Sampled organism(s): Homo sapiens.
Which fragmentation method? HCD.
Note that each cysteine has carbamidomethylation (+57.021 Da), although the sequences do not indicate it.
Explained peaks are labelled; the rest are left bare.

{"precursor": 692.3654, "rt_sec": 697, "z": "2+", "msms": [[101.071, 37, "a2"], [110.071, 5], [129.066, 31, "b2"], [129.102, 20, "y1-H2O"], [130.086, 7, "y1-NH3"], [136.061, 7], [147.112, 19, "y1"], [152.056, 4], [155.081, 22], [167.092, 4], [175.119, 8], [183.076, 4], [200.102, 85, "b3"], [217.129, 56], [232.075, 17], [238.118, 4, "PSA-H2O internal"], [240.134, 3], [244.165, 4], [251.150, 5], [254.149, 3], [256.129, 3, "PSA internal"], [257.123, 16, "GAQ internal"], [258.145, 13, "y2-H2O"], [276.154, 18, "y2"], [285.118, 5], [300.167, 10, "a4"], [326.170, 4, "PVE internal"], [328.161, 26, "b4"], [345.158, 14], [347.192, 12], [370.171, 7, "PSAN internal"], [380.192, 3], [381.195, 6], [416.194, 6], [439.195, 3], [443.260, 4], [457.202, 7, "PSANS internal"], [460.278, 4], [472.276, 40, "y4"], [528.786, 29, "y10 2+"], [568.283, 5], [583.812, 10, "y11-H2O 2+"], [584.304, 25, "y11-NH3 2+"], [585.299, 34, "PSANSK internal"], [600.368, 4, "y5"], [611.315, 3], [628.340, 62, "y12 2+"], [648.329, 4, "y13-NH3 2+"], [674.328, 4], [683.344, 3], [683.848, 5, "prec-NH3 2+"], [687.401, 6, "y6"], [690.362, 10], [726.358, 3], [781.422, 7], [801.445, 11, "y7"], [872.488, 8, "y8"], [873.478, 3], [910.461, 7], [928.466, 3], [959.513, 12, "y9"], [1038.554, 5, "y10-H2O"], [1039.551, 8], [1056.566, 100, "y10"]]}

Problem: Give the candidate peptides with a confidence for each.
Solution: AGAQPSANSKPVEK
ID confidence: 0.99
Also possible: none in contention

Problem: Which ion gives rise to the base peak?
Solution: The ion observed at m/z 1056.566 is y10. It represents the last 10 residues (PSANSKPVEK), charge 1+.